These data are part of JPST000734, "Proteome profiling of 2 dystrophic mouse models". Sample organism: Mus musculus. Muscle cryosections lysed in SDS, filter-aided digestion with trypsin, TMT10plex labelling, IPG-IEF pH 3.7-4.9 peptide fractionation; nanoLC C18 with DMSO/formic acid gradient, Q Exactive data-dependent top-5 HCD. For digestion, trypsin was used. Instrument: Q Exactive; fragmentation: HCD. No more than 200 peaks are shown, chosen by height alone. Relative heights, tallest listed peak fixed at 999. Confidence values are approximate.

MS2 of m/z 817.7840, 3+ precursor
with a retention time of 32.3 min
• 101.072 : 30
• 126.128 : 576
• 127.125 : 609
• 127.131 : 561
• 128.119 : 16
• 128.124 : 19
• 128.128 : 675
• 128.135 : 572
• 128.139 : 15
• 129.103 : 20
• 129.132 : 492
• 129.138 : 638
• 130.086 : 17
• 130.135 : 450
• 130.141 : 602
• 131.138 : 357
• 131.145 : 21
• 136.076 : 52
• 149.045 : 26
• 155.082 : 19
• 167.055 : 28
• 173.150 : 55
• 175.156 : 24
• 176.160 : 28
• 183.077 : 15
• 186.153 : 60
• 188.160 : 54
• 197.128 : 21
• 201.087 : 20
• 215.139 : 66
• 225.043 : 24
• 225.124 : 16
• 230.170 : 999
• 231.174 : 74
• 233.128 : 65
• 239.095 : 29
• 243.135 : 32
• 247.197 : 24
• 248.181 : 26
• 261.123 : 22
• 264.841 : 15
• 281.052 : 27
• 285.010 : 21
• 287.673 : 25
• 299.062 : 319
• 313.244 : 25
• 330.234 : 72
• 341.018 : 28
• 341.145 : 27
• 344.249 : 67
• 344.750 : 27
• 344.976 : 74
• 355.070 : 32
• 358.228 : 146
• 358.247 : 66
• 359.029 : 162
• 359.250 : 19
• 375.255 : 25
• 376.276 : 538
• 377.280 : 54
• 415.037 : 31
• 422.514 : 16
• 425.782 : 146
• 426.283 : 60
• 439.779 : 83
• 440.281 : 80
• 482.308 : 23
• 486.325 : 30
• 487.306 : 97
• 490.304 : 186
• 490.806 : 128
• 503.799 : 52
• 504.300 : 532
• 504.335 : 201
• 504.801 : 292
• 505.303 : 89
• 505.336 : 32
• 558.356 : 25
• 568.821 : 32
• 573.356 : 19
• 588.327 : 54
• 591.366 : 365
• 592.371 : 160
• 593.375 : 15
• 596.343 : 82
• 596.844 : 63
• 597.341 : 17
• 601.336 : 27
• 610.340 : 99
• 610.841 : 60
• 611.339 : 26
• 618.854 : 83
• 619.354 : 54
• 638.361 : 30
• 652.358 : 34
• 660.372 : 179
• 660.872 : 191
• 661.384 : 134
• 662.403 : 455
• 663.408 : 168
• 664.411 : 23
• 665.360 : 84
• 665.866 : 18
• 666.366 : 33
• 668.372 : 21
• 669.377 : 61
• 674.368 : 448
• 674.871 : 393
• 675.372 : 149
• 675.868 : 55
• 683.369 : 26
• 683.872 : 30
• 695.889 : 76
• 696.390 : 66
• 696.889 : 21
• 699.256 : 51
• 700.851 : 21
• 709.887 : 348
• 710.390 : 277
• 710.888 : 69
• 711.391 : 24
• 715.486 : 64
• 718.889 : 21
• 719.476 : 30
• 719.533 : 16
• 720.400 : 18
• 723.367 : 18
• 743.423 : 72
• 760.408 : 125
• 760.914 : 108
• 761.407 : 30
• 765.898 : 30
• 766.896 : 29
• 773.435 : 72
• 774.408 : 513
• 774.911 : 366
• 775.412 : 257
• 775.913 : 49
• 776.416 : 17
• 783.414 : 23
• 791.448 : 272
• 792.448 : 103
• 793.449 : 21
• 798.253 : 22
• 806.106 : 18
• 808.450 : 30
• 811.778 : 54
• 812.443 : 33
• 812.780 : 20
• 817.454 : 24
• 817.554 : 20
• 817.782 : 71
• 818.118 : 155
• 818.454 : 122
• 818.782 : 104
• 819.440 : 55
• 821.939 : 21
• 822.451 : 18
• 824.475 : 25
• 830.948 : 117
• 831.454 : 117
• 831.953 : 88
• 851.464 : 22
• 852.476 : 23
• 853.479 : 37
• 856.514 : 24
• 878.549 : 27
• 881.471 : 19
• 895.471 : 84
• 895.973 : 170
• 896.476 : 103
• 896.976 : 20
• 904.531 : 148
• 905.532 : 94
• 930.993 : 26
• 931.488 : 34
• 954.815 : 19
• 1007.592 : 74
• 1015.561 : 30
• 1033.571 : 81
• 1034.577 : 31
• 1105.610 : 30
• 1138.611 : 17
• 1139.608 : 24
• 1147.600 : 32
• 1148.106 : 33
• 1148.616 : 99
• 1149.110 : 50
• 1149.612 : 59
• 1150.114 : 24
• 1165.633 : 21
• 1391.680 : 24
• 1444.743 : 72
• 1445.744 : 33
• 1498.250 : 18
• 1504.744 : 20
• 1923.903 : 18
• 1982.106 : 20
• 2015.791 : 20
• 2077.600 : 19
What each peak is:
376.28	y1
504.34	y2
591.37	y3
662.40	y4
791.45	y5
904.53	y6
1033.57	y7
1444.74	y11
358.23	b1
715.49	b2
358.25	b2++
878.55	b3
439.78	b3++
1007.59	b4
504.30	b4++
568.82	b5++
610.34	b6++
674.37	b7++
709.89	b8++
774.41	b9++
830.95	b10++
895.47	b11++
930.99	b12++
486.33	y2-H2O
487.31	y2-NH3
573.36	y3-H2O
287.67	y3-NH3++
773.44	y5-H2O
1015.56	y7-H2O
601.34	b6-H2O++
665.36	b7-H2O++
765.90	b9-NH3++
821.94	b10-H2O++
330.23	a1
811.78	p-H2O+++
817.78	p+++
183.08	internal-AE-H2O
201.09	internal-AE
215.14	internal-EL-CO
225.12	internal-EL-H2O
243.14	internal-EL
341.15	internal-ET[Dehydrated]Q
101.07	immonium Q
136.08	immonium Y
230.17	tag ion
126.13	tag reporter
127.13	tag reporter
127.13	tag reporter
128.12	tag reporter
128.13	tag reporter
128.14	tag reporter
128.14	tag reporter
129.13	tag reporter
129.14	tag reporter
130.14	tag reporter
130.14	tag reporter
131.14	tag reporter
131.15	tag reporter
231.17	tag ion 13C
377.28	y1 13C
440.28	b3++ 13C
504.80	b4++ 13C
505.30	b4++ 13C2
505.34	y2 13C
592.37	y3 13C
593.38	y3 13C2
610.84	b6++ 13C
611.34	b6++ 13C2
663.41	y4 13C
664.41	y4 13C2
665.87	b7-H2O++ 13C
674.87	b7++ 13C
675.37	b7++ 13C2
675.87	b7++ 13C3
710.39	b8++ 13C
710.89	b8++ 13C2
711.39	b8++ 13C3
774.91	b9++ 13C
775.41	b9++ 13C2
775.91	b9++ 13C3
792.45	y5 13C
793.45	y5 13C2
818.12	p+++ 13C
818.45	p+++ 13C2
818.78	p+++ 13C3
831.45	b10++ 13C
831.95	b10++ 13C2
895.97	b11++ 13C
896.48	b11++ 13C2
896.98	b11++ 13C3
905.53	y6 13C
931.49	b12++ 13C
1034.58	y7 13C
1445.74	y11 13C
Likeliest peptide: [TMT6plex]-QK[TMT6plex]YEET[Dehydrated]QAELEASQK[TMT6plex]
Posterior probability: 0.85
Also possible: [TMT6plex]-QK[TMT6plex]YEE[Dehydrated]TQAELEASQK[TMT6plex] [0.05]
Monoisotopic mass: 2450.3262 Da | Matched intensity: 77% | Backbone bonds with an ion: 14 of 14